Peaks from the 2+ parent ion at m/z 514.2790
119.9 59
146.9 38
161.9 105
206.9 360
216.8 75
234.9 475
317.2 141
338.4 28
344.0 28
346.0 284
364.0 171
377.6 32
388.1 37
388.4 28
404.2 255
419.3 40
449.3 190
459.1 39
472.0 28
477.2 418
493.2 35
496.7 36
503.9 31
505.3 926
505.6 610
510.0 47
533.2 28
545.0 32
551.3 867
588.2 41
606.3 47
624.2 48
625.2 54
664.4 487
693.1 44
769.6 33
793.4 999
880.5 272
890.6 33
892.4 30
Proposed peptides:
1. FSEIFSGLK, probability 99%
Mods: none
Elemental formula: C49H74N10O14
Monoisotopic mass: 1026.5386 Da
Mass error: +4.7 ppm
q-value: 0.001
Source protein: ATP synthase subunit alpha (atpA, K0NGQ8)
Residues: 468-476
Taxon: Desulfobacula toluolica
Neutral mass: 1026.543 Da
Interpreted peaks:
119.9 59 ?
146.9 38 y1
161.9 105 ?
206.9 360 a2
216.8 75 ?
234.9 475 b2
317.2 141 y3
338.4 28 ?
344.0 28 ?
346.0 284 b3-H2O
364.0 171 b3
377.6 32 ?
388.1 37 ?
388.4 28 ?
404.2 255 y4
419.3 40 ?
449.3 190 a4
459.1 39 b4-H2O
472.0 28 ?
477.2 418 b4
493.2 35 ?
496.7 36 ?
503.9 31 ?
505.3 926 precursor-H2O²⁺
505.6 610 ?
510.0 47 ?
533.2 28 y5-H2O
545.0 32 ?
551.3 867 y5
588.2 41 ?
606.3 47 b5-H2O
624.2 48 b5
625.2 54 ?
664.4 487 y6
693.1 44 ?
769.6 33 ?
793.4 999 y7
880.5 272 y8
890.6 33 ?
892.4 30 ?

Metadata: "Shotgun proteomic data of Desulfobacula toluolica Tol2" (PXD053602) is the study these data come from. The sample under study is from Desulfobacula toluolica Tol2. Experimental condition: strain: Tol2; material: cells. enzyme=trypsin. Mass spectrometer: Bruker Daltonics amaZon series. Fragment tolerance: 0.5 m/z.